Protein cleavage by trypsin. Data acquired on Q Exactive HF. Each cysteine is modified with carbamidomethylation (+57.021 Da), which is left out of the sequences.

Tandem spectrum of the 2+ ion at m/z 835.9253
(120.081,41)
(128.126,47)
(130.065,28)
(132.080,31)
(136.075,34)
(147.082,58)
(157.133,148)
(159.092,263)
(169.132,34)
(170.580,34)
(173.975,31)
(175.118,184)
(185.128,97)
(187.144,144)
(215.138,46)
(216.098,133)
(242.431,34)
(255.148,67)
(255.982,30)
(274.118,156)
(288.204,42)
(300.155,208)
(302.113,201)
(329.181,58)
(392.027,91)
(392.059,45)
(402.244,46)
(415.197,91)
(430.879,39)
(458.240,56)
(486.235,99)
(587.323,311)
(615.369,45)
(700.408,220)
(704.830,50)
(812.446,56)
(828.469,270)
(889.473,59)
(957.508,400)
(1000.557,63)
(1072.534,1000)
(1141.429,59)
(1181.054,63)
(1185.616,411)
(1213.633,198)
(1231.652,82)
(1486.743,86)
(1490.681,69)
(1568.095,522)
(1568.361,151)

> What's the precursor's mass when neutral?
Subtract 1.00728 from the m/z and multiply the result by 2: 1669.836 Da.

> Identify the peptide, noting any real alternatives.
AIDWLDEQINANIR [0.99]

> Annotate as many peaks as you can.
- a2, 157.133
- W immonium, 159.092
- y1, 175.118
- b2, 185.128
- int DW-CO, 274.118
- y2, 288.204
- b3, 300.155
- int DW, 302.113
- y3, 402.244
- int IDW, 415.197
- a4, 458.240
- b4, 486.235
- y5, 587.323
- y6, 700.408
- y7, 828.469
- y8, 957.508
- y9, 1072.534
- y10, 1185.616

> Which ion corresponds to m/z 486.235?
That's b4 at m/z 486.235, in other words the first 4 residues (AIDW), charge 1+.

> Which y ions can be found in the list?
y1, y2, y3, y5, y6, y7, y8, y9 and y10.

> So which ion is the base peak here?
At m/z 1072.534: y9, corresponding to the last 9 residues (DEQINANIR), charge 1+.